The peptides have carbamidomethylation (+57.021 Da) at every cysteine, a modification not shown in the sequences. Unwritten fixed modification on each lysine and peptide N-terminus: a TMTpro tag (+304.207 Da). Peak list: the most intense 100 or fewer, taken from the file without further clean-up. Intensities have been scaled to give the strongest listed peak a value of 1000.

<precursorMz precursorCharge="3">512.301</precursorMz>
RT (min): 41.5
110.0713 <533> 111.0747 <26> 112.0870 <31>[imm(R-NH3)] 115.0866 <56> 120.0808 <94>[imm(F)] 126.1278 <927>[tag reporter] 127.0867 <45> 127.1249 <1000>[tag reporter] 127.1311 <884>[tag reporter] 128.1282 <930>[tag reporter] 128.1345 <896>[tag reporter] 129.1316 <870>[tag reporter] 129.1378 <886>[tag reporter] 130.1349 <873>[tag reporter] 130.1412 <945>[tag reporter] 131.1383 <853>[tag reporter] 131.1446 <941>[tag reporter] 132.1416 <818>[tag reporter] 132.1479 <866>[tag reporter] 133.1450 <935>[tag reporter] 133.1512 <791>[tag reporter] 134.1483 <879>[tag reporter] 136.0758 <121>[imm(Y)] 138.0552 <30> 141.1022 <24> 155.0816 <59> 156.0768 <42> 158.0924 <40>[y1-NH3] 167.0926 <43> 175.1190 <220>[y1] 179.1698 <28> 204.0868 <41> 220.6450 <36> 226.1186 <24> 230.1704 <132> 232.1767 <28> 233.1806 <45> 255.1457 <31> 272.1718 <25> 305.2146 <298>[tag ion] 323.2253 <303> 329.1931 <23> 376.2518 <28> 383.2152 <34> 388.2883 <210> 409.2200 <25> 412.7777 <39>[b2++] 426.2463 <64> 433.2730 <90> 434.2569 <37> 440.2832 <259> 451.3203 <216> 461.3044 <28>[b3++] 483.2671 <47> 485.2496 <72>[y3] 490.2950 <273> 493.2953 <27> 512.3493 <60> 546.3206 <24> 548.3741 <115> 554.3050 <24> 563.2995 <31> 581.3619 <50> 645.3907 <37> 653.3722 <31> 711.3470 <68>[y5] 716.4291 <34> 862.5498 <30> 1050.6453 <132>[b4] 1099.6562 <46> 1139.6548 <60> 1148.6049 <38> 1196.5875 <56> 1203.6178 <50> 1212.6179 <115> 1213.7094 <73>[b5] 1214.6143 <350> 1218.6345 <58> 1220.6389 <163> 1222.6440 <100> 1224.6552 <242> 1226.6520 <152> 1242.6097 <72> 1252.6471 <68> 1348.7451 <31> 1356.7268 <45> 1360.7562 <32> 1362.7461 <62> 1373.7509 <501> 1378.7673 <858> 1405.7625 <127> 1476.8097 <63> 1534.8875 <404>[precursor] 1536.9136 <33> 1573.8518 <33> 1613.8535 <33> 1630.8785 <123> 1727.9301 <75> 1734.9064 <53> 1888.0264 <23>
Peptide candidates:
- SKPEYFR | fairly confident
Mods: only the fixed ones; Elemental formula: C59[13C]14H113N13[15N]4O18; Share of listed intensity explained: 69%; Bond coverage: 5 of 6; Organism: Rattus norvegicus; Measured neutral mass: 1533.881 Da; Residues whose order the peaks leave open: S1-K2

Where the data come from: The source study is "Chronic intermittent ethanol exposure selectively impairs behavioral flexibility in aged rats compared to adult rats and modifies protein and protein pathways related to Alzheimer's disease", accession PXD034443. The material is from Rattus norvegicus. Conditions of this sample: material: hippocampus; time: young adult (8 weeks old at start); tmt mix: ethanol gavage and water gavage rats; fraction: 11. Protein digestion was performed with trypsin. What were the spectra measured on? Q Exactive HF.